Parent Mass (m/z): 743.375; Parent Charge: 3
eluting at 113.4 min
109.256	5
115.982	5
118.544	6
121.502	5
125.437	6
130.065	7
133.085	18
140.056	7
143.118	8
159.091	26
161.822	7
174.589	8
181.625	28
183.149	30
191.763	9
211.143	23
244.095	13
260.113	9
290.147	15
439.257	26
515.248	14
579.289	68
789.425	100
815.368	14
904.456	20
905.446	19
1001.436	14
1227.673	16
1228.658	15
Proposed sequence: AVQDTWNWPLIDPLPSYGR, probability 0.90
Modified residues: none
Elemental formula: C104H150N26O29
Theoretical neutral mass: 2227.1062 Da
Cleavages seen: 6 of 18
Neutral mass: 2227.103 Da
Peak labels: 143.118 -> a2 | 159.091 -> imm(W) | 183.149 -> internal PL-CO | 211.143 -> internal PL | 244.095 -> internal QD | 290.147 -> y5++ | 439.257 -> internal PLID | 515.248 -> b5 | 579.289 -> y5 | 789.425 -> y7 | 815.368 -> b7 | 904.456 -> y8 | 1001.436 -> b8 | 1227.673 -> y11

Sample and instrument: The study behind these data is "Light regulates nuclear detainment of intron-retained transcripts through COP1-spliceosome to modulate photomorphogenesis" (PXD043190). The sample was prepared from Arabidopsis thaliana. The sample: genotype: DCS3 overexpression (HA tag); treatment: immunoprecipitation bait DCS3 (HA tag). Digestion was done with trypsin. MS instrument: Orbitrap Fusion | fragmentation: HCD.